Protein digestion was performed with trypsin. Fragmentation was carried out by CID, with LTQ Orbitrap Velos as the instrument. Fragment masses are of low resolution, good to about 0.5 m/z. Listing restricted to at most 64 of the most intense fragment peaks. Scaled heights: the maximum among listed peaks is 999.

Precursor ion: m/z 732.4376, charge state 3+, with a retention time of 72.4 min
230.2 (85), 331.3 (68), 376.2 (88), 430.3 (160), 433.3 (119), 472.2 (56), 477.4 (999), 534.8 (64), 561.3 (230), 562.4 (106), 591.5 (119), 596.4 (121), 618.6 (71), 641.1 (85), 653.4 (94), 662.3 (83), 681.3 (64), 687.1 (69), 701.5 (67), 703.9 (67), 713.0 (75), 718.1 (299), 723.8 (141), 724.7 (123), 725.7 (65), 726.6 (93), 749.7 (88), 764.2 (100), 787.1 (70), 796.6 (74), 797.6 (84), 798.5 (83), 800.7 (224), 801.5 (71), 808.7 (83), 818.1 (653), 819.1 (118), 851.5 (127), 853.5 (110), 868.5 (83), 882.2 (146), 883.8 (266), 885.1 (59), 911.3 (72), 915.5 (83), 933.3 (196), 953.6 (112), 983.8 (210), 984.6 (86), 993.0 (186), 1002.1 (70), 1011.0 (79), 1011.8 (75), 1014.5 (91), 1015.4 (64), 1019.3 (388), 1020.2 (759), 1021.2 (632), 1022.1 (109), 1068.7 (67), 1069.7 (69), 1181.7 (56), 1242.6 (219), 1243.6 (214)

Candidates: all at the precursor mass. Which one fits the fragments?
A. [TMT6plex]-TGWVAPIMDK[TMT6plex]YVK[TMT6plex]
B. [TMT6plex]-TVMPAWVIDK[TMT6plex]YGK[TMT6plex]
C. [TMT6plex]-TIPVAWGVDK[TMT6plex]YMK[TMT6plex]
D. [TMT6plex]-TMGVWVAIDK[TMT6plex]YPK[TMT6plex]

The answer is [TMT6plex]-TVMPAWVIDK[TMT6plex]YGK[TMT6plex], option B.

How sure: high, 99%
Identified fragments: y4^2 = 477.4; y10^2 = 818.1; y11^2 = 883.8; b3 = 561.3; b10^2 = 800.7; b9 = 1242.6; b9 iso1 = 1243.6; y12^2 = 933.3; b2 = 430.3; b11^2 = 882.2; y3 = 596.4; y6^2 = 591.5; y2 = 433.3; y4 = 953.6; b3 iso1 = 562.4; precursor-18^3 = 726.6; b7 = 1014.5; y1 = 376.2; y7^2 = 641.1; b6 = 915.5; b1 = 331.3; y5 = 1068.7; b7 iso1 = 1015.4; y5^2 = 534.8; y6 = 1181.7